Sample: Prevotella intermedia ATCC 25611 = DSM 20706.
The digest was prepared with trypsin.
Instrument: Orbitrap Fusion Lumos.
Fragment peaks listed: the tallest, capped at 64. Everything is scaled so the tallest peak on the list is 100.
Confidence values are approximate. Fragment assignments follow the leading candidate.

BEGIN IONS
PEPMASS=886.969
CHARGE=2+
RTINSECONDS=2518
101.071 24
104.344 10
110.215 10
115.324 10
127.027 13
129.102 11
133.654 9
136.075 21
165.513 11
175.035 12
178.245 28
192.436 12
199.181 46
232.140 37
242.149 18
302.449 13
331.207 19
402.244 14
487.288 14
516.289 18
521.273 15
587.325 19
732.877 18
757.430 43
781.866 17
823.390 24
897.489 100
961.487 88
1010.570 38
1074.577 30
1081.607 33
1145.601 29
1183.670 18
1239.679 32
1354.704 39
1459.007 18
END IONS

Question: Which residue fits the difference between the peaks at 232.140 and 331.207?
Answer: A residue mass of 99.068, that of valine (V), matches the observed gap of 99.067.

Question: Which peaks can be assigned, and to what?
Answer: 232.140 (y2) | 331.207 (y3) | 402.244 (y4) | 516.289 (y5) | 587.325 (y6) | 757.430 (y8) | 961.487 (y10) | 1074.577 (y11) | 1145.601 (y12) | 897.489 (y10-64) | 1010.570 (y11-64) | 1081.607 (y12-64) | 1239.679 (y14-64) | 1354.704 (y15-64) | 199.181 (a2) | 242.149 (internal AIG) | 101.071 (Q immonium)

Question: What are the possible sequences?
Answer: LIQDGTAIGM(ox)GLANAVGR
Estimated confidence: very strong, 99%

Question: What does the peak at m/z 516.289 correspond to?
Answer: That peak, m/z 516.289, is y5: the last 5 residues (NAVGR), charge 1+.

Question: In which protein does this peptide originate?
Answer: BatA (CLI71_06075, A0A1P8JNS0), residues 167 to 184 (other genes whose proteins hold it: 2).